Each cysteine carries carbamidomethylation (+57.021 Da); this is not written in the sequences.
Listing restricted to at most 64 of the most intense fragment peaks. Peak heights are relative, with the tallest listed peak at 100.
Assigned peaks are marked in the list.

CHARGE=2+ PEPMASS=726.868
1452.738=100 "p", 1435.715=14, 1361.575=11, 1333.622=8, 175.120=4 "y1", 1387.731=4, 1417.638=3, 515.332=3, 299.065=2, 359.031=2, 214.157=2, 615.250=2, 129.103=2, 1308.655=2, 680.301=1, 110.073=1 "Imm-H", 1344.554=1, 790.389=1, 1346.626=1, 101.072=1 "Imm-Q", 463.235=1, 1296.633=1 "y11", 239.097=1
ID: RDELHAQLSNNR
Conf.: 0.60
Also possible: anything else (0.40)

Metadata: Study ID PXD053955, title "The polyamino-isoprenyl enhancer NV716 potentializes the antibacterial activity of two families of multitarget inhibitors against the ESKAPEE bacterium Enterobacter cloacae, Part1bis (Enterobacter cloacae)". Taxonomy: Enterobacter cloacae. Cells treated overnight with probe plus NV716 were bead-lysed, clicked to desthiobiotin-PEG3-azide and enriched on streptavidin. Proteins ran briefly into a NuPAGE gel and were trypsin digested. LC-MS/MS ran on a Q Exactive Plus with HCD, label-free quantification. Experimental condition: strain: ATCC 23355; material: cell lysate; extract: streptavidin enrichment of click-labelled proteins. Proteolytic enzyme: trypsin. Mass spectrometer used: Q Exactive Plus. Fragment peaks have been charge-reduced to 1+ wherever their charge could be determined.